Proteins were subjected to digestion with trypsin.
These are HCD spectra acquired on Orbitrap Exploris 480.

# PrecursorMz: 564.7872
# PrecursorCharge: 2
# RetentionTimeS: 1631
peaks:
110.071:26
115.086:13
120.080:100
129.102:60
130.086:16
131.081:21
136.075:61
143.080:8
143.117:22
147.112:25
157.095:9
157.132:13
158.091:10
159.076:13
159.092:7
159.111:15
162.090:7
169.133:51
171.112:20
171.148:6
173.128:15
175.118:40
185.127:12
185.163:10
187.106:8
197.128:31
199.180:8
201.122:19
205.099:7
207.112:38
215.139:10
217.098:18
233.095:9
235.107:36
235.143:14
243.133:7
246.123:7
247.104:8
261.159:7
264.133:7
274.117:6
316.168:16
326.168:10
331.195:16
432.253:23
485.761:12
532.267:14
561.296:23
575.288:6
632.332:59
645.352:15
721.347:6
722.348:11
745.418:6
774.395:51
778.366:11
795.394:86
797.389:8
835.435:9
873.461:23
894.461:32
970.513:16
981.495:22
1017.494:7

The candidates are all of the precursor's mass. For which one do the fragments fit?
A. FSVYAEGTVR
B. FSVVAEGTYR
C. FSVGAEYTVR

Choose A, FSVYAEGTVR.

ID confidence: 99%
Interpreted peaks:
120.080 → Imm-F
131.081 → int GT-CO
136.075 → Imm-Y
158.091 → y1-NH3
159.076 → int GT
159.111 → int SV-CO
173.128 → int TV-CO
175.118 → y1
187.106 → int SV
201.122 → int TV
207.112 → a2
217.098 → b2-H2O
235.107 → b2
316.168 → b3-H2O
432.253 → y4
561.296 → y5
632.332 → y6
778.366 → y7-NH3
795.394 → y7
894.461 → y8
981.495 → y9